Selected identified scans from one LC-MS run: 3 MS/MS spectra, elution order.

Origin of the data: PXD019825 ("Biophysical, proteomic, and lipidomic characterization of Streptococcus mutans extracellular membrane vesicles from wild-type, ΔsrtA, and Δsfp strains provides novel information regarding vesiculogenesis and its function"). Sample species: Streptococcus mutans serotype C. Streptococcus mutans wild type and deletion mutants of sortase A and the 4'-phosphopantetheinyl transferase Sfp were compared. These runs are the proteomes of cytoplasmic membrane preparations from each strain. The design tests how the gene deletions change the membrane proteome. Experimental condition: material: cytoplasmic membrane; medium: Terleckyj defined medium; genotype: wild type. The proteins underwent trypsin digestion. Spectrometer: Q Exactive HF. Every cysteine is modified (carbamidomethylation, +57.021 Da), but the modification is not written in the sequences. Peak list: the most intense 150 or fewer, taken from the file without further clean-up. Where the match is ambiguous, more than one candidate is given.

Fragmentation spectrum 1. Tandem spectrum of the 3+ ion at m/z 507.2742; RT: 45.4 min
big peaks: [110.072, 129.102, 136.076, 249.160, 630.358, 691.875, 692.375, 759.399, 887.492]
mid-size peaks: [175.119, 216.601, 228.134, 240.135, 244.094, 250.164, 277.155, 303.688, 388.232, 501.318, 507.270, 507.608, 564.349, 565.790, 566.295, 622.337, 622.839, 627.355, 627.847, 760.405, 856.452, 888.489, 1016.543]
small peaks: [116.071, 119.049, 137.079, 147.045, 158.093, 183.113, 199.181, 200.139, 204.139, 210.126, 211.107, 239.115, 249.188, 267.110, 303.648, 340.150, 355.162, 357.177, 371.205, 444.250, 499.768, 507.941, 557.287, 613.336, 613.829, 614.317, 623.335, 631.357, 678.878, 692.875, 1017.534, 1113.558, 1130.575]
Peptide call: YILNEKEELNVR [99%]
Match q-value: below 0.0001; Residues whose order the peaks leave open: N10-V11
Peak assignments: 136.076 Imm-Y, 137.079 Imm-Y iso1, 158.093 y1-17, 175.119 y1, 200.139 int LN-28, 228.134 int LN, 244.094 int NE, 249.160 a2, 250.164 a2 iso1, 277.155 b2, 357.177 int LNE, 371.205 y3-17, 388.232 y3, 444.250 y7^2, 499.768 y8-18^2, 501.318 y4, 557.287 y9-17^2, 565.790 y9^2, 566.295 y9^2 iso1, 613.336 y5-17, 613.829 y10-17^2, 622.337 y10^2, 622.839 y10^2 iso1, 623.335 y10^2 iso2, 630.358 y5, 631.357 y5 iso1, 678.878 y11^2, 759.399 y6, 760.405 precursor^2, 887.492 y7, 888.489 y7 iso1, 1016.543 y8, 1113.558 y9-17, 1130.575 y9

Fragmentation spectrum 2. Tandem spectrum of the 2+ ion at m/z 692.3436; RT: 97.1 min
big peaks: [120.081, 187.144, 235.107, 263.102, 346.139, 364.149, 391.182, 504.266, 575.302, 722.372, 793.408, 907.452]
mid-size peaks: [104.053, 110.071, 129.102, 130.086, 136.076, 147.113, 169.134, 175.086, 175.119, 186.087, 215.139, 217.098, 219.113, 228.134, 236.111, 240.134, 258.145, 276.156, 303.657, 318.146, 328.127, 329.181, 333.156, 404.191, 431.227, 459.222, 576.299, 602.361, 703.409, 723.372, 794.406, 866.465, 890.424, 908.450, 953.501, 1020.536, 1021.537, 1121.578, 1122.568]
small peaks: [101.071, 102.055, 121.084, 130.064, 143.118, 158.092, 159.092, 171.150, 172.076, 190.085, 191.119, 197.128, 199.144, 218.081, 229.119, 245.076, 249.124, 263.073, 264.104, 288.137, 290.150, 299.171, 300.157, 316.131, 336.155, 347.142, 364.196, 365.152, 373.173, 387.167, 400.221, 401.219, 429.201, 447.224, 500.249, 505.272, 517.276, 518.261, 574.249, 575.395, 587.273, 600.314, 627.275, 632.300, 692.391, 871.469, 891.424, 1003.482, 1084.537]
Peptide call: DFTINAFALDEK [99%]
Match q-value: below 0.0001; Residues whose order the peaks leave open: D1-F2
Peak assignments: 102.055 Imm-E, 120.081 Imm-F, 121.084 Imm-F iso1, 129.102 y1-18, 130.086 y1-17, 147.113 y1, 158.092 int NA-28, 186.087 int NA, 187.144 int TI-28, 191.119 int AF-28, 197.128 int TI-18, 215.139 int TI, 219.113 int AF, 228.134 int IN, 229.119 int LD, 235.107 a2, 236.111 a2 iso1, 245.076 int DE, 249.124 int FT, 258.145 y2-18, 263.102 b2, 264.104 b2 iso1, 276.156 y2, 290.150 int AFA, 299.171 int INA, 300.157 int ALD, 329.181 int TIN, 333.156 int NAF, 336.155 a3, 346.139 b3-18, 347.142 b3-18 iso1, 364.149 b3, 365.152 b3 iso1, 373.173 y3-18, 391.182 y3, 400.221 int TINA, 404.191 int NAFA, 447.224 int FALD, 459.222 b4-18, 504.266 y4, 505.272 y4 iso1, 574.249 b5-17, 575.302 y5, 722.372 y6, 723.372 y6 iso1, 793.408 y7, 794.406 y7 iso1, 890.424 y8-17, 891.424 y8-17 iso1, 907.452 y8, 908.450 y8 iso1, 1020.536 y9, 1021.537 y9 iso1, 1121.578 y10

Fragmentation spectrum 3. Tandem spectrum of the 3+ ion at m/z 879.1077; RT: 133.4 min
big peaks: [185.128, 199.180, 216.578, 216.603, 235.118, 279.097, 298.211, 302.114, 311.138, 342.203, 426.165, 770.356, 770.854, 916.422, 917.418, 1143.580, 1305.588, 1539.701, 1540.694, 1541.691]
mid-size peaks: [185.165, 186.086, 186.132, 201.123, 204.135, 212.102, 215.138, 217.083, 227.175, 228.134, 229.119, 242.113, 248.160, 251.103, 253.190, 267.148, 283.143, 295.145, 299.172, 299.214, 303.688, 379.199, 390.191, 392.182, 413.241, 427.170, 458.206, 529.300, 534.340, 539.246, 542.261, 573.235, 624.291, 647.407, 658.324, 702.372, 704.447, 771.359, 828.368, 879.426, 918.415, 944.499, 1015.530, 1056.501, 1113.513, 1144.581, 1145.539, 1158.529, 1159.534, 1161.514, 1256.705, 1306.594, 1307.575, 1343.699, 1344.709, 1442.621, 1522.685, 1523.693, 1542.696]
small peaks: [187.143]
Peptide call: LALLDYFFLPHFNQPYNYMTK [90%]
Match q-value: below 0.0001; Residues whose order the peaks leave open: L1-A2, L4-L9, P10-H11, N13-Q14, P15-N17, T20-K21
Peak assignments: 185.128 b2, 186.132 b2 iso1, 248.160 y2, 298.211 b3, 299.214 b3 iso1, 342.203 int LLD, 379.199 y3, 392.182 int LDY, 413.241 int ALLD, 426.165 int DYF, 427.170 int DYF iso1, 458.206 int YFF, 539.246 int LDYF, 542.261 y4, 573.235 int DYFF, 624.291 int PHFNQ, 770.356 y12^2, 770.854 y12^2 iso1, 771.359 y12^2 iso2, 916.422 y7, 917.418 y7 iso1, 918.415 y7 iso2, 1158.529 y9, 1159.534 y9 iso1, 1305.588 y10, 1306.594 y10 iso1, 1522.685 y12-17, 1523.693 y12-17 iso1, 1539.701 y12, 1540.694 y12 iso1, 1541.691 y12 iso2, 1542.696 y12 iso3